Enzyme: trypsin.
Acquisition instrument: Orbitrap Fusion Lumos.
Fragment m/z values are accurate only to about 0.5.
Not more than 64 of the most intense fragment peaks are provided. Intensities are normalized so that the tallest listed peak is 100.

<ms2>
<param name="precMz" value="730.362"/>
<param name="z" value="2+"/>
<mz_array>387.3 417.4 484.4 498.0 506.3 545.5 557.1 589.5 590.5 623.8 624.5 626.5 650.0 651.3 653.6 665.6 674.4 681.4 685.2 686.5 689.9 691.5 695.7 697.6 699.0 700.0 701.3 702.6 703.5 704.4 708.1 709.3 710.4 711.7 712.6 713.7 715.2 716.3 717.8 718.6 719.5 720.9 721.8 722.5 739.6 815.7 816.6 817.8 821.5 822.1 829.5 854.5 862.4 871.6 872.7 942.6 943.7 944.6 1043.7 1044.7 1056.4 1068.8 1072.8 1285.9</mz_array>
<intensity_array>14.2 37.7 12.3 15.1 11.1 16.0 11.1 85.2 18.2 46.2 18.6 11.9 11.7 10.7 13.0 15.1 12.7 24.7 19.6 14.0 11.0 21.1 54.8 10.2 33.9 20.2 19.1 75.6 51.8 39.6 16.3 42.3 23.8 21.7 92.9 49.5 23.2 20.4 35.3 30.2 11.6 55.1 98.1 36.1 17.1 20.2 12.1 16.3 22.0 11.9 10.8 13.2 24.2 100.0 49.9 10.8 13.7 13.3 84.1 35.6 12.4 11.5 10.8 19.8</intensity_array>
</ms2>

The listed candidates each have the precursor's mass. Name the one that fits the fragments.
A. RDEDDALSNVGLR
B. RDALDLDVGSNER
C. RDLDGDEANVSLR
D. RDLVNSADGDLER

Answer D: RDLVNSADGDLER.

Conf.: almost certain
Peak identities:
417.4  y3
484.4  b4
589.5  y5
590.5  y5+i
686.5  y6-H2O
704.4  y6
721.8  prec-H2O(2+)
739.6  b7-NH3
854.5  b8-NH3
862.4  y8
871.6  b8
872.7  b8+i
1043.7  b10
1044.7  b10+i
1285.9  b12